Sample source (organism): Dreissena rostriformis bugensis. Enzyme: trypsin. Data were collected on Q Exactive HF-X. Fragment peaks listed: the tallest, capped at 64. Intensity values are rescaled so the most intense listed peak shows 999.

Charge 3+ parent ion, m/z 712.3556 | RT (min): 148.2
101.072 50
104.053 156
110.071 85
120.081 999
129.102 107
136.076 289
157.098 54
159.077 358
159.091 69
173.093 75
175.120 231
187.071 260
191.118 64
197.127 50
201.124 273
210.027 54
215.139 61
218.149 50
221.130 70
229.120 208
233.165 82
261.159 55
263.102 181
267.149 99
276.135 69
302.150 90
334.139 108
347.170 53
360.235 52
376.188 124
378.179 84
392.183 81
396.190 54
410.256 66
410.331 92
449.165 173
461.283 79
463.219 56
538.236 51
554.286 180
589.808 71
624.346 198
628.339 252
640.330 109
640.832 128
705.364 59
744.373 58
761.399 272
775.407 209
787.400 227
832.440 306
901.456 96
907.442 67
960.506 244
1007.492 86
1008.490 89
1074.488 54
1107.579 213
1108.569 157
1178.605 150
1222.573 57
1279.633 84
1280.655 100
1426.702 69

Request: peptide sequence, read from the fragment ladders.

The precursor ion at m/z 712.3556 carries charge 3+, so its neutral mass is 2134.045 Da.

y ladder, starting at 19.018 for water plus a proton, read from the C-terminus:
y1 175.120: +156.102 = R
y3 360.235: +185.115 = possibly G + K (order not shown)
y4 461.283: +101.048 = T
y5 624.346: +163.063 = Y
y6 761.399: +137.053 = H
y7 832.440: +71.041 = A
y8 960.506: +128.066 = Q
y9 1107.579: +147.073 = F
y10 1178.605: +71.026 = A
y11 1279.633: +101.028 = T
y12 1426.702: +147.069 = F
From the final y ion to the whole peptide (MH+): 708.35 = a gap (residues unknown)

Starting from a proton (1.007), the b series reads from the N-terminus:
b(n) 187.071: +186.064 = possibly W, or A + D, or E + G (order not shown)
b(n) 334.139: +147.068 = F
b(n) 449.165: +115.026 = D

Given the precursor mass, the b ion at 449.165 and the y ion at 1426.702 break bonds that are 260.19 apart: a gap (residues unknown)

What the steps support is {186.064}FD{260.19}FTAFQAHYT{185.115}R; they leave the rest open.

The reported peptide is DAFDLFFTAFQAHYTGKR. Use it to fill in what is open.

The gap of 186.064 is DA, calculated 186.064.
The gap of 260.19 is LF, calculated 260.152.
The gap of 185.115 is GK, calculated 185.116.
Total: 2134.027 Da calculated, 2134.045 Da from the precursor.

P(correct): 0.90
Interpreted peaks: 175.120 (y1), 360.235 (y3), 461.283 (y4), 624.346 (y5), 761.399 (y6), 832.440 (y7), 960.506 (y8), 1107.579 (y9), 554.286 (y9 2+), 1178.605 (y10), 589.808 (y10 2+), 1279.633 (y11), 640.330 (y11 2+), 1426.702 (y12), 787.400 (y13 2+), 901.456 (y15 2+), 187.071 (b2), 334.139 (b3), 449.165 (b4), 744.373 (y6-NH3), 159.077 (a2), 173.093 (internal TA), 201.124 (internal DL-CO), 229.120 (internal DL), 233.165 (internal LF-CO), 261.159 (internal LF), 263.102 (internal FD), 276.135 (internal FQ), 347.170 (internal AFQ), 376.188 (internal FDL), 378.179 (internal FFT-H2O), 396.190 (internal FFT), 101.072 (Q immonium), 110.071 (H immonium), 120.081 (F immonium), 136.076 (Y immonium), 640.832 (y11 2+ 13C)